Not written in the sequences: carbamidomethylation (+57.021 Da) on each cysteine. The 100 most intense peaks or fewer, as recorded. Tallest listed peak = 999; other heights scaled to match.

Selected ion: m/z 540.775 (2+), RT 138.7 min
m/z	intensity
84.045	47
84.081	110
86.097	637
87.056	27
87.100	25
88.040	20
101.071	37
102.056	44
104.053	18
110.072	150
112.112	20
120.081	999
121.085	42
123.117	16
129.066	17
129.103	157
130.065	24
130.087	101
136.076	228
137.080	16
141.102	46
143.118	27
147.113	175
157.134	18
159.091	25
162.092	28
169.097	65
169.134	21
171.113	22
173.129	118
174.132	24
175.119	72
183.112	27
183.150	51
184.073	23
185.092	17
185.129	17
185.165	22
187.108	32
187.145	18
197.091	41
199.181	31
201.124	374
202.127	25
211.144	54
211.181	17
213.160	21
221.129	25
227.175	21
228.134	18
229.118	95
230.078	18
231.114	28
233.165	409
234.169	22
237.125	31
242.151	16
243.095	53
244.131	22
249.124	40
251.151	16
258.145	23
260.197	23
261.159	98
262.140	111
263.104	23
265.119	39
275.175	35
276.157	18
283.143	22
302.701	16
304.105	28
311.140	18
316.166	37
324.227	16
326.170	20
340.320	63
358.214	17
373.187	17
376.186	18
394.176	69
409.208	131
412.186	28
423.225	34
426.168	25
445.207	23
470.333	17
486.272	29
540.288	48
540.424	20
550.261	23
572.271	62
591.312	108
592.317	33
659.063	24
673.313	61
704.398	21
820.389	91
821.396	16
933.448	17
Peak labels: y1 147.113 | y2 262.140 | y3 409.208 | y4 572.271 | y5 673.313 | y6 820.389 | b2 261.159 | y1-H2O 129.103 | y1-NH3 130.087 | y2-H2O 244.131 | a2 233.165 | int. FT-CO 221.129 | int. FT-H2O 231.114 | int. TY-CO 237.125 | int. FT 249.124 | int. FD 263.104 | int. TY 265.119 | int. YF-CO 283.143 | int. YF 311.140 | int. FTY-H2O 394.176 | int. FTY 412.186 | int. YFD 426.168 | K-NH3 immonium 84.081 | L/I immonium 86.097 | D immonium 88.040 | F immonium 120.081 | Y immonium 136.076 | L/I immonium M+1 87.100 | F immonium M+1 121.085 | Y immonium M+1 137.080 | a2 M+1 234.169 | y6 M+1 821.396
Peptide: FLFTYFDK
Assignment confidence: 99%
Formula: C56H73N9O13; Calculated monoisotopic mass: 1079.5328 Da; Intensity explained: 60%; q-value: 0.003; Observed mass: 1079.535 Da

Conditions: The study's record names Caenorhabditis elegans and Homo sapiens. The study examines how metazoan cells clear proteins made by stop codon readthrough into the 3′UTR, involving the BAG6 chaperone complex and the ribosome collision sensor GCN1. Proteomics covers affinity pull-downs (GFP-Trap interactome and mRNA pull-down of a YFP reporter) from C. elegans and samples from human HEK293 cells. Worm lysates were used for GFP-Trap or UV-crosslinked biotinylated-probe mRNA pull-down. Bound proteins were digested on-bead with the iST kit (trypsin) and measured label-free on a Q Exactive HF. The peptides result from digestion with trypsin. These are HCD spectra acquired on Q Exactive HF.